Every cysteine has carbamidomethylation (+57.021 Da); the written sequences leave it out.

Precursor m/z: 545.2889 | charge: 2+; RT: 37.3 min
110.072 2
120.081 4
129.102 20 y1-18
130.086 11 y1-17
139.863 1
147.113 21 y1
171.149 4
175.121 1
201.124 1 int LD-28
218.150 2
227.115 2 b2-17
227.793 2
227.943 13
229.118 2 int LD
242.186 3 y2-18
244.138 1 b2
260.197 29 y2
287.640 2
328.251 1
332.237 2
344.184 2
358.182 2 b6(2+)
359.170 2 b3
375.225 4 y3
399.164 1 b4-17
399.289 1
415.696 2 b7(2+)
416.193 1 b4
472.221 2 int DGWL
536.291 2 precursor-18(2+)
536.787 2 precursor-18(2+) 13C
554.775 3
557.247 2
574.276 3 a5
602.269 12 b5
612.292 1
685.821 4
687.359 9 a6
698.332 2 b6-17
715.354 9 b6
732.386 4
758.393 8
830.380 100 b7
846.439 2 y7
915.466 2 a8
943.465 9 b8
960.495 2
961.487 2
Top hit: SRDGWLDLK
ID confidence: near certain, 99%
Next best: n/a
Mods: none
Chemical formula: C48H76N14O15
Bonds covered: 7 of 8
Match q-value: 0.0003
Species: Heterocephalus glaber
Neutral mass: 1088.563 Da
Residues whose order the peaks leave open: S1-R2

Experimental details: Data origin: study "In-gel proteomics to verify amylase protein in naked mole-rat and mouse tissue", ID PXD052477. The study's record names Mus musculus and Heterocephalus glaber. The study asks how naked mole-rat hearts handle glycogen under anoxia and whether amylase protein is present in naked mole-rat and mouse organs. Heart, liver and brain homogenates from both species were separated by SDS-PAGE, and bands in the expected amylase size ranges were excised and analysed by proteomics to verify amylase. Sample conditions: extract: in-gel tryptic digest. Proteolytic enzyme: trypsin. Instrument = Orbitrap Exploris 480; fragmentation = HCD.